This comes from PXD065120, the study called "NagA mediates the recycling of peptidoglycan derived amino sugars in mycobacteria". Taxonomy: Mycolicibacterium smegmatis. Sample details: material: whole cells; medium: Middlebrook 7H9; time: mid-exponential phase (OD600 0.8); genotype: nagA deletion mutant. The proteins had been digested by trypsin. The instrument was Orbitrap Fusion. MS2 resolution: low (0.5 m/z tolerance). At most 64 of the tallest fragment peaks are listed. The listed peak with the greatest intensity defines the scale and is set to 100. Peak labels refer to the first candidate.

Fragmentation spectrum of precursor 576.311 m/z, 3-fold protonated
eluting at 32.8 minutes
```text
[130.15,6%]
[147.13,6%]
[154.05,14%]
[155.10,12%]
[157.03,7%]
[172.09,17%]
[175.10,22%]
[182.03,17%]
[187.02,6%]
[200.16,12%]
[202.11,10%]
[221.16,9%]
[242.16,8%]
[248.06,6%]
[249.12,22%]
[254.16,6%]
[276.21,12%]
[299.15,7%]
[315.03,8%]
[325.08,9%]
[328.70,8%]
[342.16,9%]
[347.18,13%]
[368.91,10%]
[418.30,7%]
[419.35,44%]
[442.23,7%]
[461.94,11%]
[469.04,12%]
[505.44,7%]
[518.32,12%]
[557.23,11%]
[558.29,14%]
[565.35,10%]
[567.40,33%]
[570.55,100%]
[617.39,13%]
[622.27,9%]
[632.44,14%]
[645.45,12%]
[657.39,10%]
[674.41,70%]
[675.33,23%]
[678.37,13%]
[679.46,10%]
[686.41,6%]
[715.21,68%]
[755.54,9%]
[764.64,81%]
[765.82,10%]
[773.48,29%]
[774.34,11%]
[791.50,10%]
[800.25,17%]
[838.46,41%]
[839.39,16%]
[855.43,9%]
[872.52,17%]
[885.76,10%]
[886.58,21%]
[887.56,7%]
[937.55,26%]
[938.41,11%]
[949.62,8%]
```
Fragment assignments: 172.09 = a2; 175.10 = y1; 200.16 = b2; 276.21 = y2; 299.15 = b3; 347.18 = y3; 419.35 = b8-H2O++; 518.32 = b10-H2O++; 570.55 = precursor-H2O+++; 617.39 = y6; 632.44 = b13-H2O++; 657.39 = y7-NH3; 674.41 = y7; 675.33 = y7 13C; 686.41 = y13++; 715.21 = y14++; 764.64 = y15++; 773.48 = y8; 774.34 = y8 13C; 800.25 = y16++; 855.43 = b8; 872.52 = y9
Best match: QAVGERVDVVGGNVATR [99%]
Chemical formula: C71H123N25O25; Calculated monoisotopic mass: 1725.9122 Da; Intensity explained: 55%; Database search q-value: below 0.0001; Source protein: Inosine-5'-monophosphate dehydrogenase (guaB, I7G4D6); Residues: 336-352; Organism: Mycolicibacterium smegmatis; Neutral mass: 1725.911 Da; Order not fixed by the main ion series: E5-D8, G12-V14